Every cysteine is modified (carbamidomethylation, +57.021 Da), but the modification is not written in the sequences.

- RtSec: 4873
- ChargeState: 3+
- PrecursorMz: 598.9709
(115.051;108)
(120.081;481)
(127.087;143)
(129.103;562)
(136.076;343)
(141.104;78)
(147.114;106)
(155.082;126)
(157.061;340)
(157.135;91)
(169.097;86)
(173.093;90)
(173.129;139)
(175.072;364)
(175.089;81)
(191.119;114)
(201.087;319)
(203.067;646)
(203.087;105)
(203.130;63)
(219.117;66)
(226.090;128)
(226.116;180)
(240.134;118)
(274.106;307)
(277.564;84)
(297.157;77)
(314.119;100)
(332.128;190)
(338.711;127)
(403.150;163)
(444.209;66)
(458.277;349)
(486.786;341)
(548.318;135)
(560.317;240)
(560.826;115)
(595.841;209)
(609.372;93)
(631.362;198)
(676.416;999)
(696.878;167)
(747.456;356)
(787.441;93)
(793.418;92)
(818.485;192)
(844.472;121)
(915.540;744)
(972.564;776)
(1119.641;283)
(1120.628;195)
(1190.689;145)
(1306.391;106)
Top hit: SDAEMAAFGPAAPYLRK
Estimated probability: 99%
Other contenders: none
PTMs: none; Chemical formula: C80H123N21O24S; Calculated mass: 1793.8771 Da; Share of listed intensity explained: 80%; Cleavages seen: 12 of 16; From protein: Myosin-4-like (LOC110075078, A0A6J0SZ37); Location: 3-19; Protein's organism: Pogona vitticeps; Specificity: one end was not made by the enzyme; Order not shown by the fragments: S1-D2, P13-R16
Fragment assignments:
676.42	y5
972.56	y9
915.54	y8
203.07	b2
129.10	y1-H2O
120.08	immonium F
175.07	a2
747.46	y6
458.28	y8++
136.08	immonium Y
486.79	y9++
201.09	AE internal
274.11	b3
1119.64	y10
560.32	y10++
595.84	y11++
631.36	y12++
818.49	y7
332.13	AEM internal
696.88	y13++
403.15	b4
1190.69	y11
127.09	GP-CO internal
338.71	y5++
155.08	GP internal
240.13	PAA internal
147.11	y1
203.09	MA internal
314.12	AEM-H2O internal
173.09	AE-CO internal
169.10	PA internal
175.09	MA-CO internal
141.10	PA-CO internal
297.16	GPAA internal

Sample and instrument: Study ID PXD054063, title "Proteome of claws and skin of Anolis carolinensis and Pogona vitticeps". Organisms in this study: Anolis carolinensis and Pogona vitticeps. The sample: material: back skin. For digestion, trypsin was used. These are HCD spectra acquired on Orbitrap Exploris 480.